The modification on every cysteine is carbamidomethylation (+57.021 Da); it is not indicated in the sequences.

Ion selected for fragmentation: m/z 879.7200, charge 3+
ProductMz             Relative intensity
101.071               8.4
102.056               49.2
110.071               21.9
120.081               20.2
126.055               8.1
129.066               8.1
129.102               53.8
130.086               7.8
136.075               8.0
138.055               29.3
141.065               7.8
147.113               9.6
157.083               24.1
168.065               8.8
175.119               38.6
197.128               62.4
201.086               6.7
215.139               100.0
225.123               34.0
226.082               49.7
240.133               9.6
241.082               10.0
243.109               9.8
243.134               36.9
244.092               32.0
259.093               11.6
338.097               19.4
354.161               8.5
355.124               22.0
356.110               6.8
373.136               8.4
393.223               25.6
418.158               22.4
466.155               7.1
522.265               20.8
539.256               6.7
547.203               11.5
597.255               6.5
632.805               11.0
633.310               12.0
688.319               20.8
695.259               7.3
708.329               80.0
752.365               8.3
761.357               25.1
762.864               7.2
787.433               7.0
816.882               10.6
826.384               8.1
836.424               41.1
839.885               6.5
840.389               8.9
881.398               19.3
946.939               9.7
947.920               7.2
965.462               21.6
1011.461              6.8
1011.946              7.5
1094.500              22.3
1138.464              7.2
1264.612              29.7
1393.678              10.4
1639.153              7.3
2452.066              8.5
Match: ELENEEN[+0.9840]QEEQGLEEKGEEFAR (less likely, 30%); ELEN[+0.9840]EENQEEQGLEEKGEEFAR (less likely, 25%); ELENEENQ[+0.9840]EEQGLEEKGEEFAR (less likely, 15%); ELENEENQEEQGLEEKGEEFAR selected as M+1 (less likely, 15%); other (less likely, 15%)
Source protein: Protein NOXP20 (FAM114A1, Q8IWE2)
Peak identities, assuming the first: immonium Q at 101.071 | a1 at 102.056 | immonium F at 120.081 | y1 at 175.119 | a2 at 215.139 | b2-H2O at 225.123 | internal EN-H2O at 226.082 | internal EE-H2O at 241.082 | b2 at 243.134 | internal EN at 244.092 | internal EE at 259.093 | b3-H2O at 354.161 | internal ENE-H2O at 355.124 | internal ENE at 373.136 | y3 at 393.223 | y4 at 522.265 | b5-H2O at 597.255 | y11^2 at 632.805 | y11^2 13C at 633.310 | y12-NH3^2 at 688.319 | y6 at 708.329 | y13^2 at 761.357 | y14-H2O^2 at 816.882 | y7 at 836.424 | y15-NH3^2 at 881.398 | y8 at 965.462 | y17^2 at 1011.946 | y9 at 1094.500 | y11 at 1264.612

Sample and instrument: Source species: Homo sapiens. Sample conditions: material: breast tissue section, tumor-distant; clinical group: breast adenocarcinoma; method: label-free LC-MS/MS, Q Exactive. The peptides come from proteins digested with trypsin. The experiment used HCD for fragmentation.